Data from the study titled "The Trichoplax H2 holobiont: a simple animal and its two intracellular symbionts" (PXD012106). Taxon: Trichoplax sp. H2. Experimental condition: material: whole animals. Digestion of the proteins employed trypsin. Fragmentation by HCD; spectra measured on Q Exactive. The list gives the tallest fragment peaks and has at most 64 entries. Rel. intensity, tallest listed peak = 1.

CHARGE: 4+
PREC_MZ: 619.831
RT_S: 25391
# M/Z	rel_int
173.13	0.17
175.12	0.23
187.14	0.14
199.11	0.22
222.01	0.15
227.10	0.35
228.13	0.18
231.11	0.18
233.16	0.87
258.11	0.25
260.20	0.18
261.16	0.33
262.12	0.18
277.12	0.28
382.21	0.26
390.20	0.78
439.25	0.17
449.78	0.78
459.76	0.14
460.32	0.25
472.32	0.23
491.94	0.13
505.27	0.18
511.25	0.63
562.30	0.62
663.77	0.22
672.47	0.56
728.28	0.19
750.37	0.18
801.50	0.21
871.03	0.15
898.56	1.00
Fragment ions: {"898.56": "y8", "233.16": "a2", "390.20": "b3", "449.78": "y8++", "511.25": "PGVQE internal", "672.47": "y6", "227.10": "PE internal", "261.16": "b2", "277.12": "FE internal", "382.21": "PGVQ internal", "258.11": "QE internal", "460.32": "y4", "199.11": "TP internal", "801.50": "y7", "260.20": "y2", "228.13": "VQ internal", "439.25": "PEIV internal", "187.14": "y3++"}
Proposed sequence: LFEIMDAPGVQEFTPEIVSLLK [0.90]
Calculated monoisotopic mass: 2475.2971 Da
Cleavages seen: 8 of 21
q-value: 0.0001
Source protein: Guanine nucleotide-binding protein G(I) subunit alpha (TRIADDRAFT_50797, B3S739)
Measured neutral mass: 2475.295 Da